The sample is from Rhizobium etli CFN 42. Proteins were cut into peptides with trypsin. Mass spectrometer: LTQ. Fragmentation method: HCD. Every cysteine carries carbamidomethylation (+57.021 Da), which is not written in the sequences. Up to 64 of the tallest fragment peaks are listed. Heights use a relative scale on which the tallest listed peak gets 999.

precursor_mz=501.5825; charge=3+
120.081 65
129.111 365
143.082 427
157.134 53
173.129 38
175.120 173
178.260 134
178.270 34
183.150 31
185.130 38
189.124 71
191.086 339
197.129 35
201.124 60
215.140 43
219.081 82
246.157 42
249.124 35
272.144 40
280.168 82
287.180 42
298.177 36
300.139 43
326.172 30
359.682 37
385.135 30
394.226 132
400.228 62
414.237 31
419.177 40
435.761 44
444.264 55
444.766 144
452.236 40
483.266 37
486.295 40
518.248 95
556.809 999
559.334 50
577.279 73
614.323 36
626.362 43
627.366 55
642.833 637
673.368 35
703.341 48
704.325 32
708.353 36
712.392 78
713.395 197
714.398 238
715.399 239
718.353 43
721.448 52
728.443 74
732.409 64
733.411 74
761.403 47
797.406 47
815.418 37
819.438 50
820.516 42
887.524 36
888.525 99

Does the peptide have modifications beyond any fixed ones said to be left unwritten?
The answer is no.

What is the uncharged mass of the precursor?
Take the m/z, subtract 1.00728, multiply what remains by 3, and you get 1501.726 Da.

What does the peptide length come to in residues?
A total of 13 residues.

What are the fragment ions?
{"175.120": "y1", "191.086": "a2", "219.081": "b2", "280.168": "y4^2+", "326.172": "DPI internal", "394.226": "y6^2+", "556.809": "y9^2+", "559.334": "y4", "614.323": "y10^2+", "642.833": "y11^2+", "708.353": "y12^2+"}

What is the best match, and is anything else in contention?
SMGDPIDLDEVRR
Assignment confidence: high
Runners-up: none

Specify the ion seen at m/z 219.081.
The peak at m/z 219.081 is b2: the first 2 residues (SM), charge 1+.

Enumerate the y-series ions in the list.
y1, y4, y6, y9, y10, y11 and y12.